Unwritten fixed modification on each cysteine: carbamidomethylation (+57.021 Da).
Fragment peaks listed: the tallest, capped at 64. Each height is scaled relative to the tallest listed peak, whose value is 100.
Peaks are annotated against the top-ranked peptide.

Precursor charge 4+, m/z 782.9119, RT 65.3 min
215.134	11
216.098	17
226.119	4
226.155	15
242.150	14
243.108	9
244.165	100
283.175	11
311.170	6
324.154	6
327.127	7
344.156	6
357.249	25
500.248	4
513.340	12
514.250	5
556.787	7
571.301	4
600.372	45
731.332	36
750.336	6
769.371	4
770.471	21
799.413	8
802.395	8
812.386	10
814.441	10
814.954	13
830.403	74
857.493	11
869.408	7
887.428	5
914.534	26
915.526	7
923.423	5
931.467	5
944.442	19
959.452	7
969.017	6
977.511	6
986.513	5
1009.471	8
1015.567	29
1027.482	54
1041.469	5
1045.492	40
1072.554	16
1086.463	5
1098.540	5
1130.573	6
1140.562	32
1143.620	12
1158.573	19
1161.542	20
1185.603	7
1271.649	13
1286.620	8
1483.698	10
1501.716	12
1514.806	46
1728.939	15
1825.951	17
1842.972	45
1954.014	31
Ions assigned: internal NT (216.10), y2-H2O+ (226.16), internal IQ (242.15), internal QN (243.11), y2+ (244.17), internal QNT (344.16), y3+ (357.25), y5+ (513.34), b11-H2O++ (514.25), y6+ (600.37), b7+ (731.33), y8+ (770.47), b8-H2O+ (812.39), y17++ (814.44), b8+ (830.40), y9+ (857.49), b9-H2O+ (869.41), b9+ (887.43), y10+ (914.53), b10+ (944.44), y20-NH3++ (977.51), y11+ (1015.57), b11-H2O+ (1027.48), b11+ (1045.49), a12+ (1130.57), b12-H2O+ (1140.56), y12+ (1143.62), b12+ (1158.57), b13+ (1286.62), b15-H2O+ (1483.70), b15+ (1501.72), y16+ (1514.81), y18+ (1728.94), y19-NH3+ (1825.95), y19+ (1842.97), y20-NH3+ (1954.01)
Peptide call: (pyro)-QFTDKGAVGGTIQNTLGGEKQTGSGLSGVLPK
Estimated confidence: 99%
Calculated mass: 3127.6150 Da
Error: +1.1 ppm
Matched intensity: 80%
Source protein: Uncharacterized protein (SMACR_04724, A0A8S8ZL00)

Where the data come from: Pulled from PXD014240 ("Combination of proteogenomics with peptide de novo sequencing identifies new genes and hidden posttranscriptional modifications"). The sample analysed here came from Sordaria macrospora. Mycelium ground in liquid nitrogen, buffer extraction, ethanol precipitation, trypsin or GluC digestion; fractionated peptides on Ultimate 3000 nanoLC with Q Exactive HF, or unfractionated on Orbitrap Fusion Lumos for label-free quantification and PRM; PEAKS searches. Recorded for this sample: strain: R19027 (wild type); genotype: wild type; genome: PRJNA391581; material: mycelium; time: 7 days; medium: BMM liquid medium; method: trypsin digestion, pH 8. The proteins were cleaved with trypsin.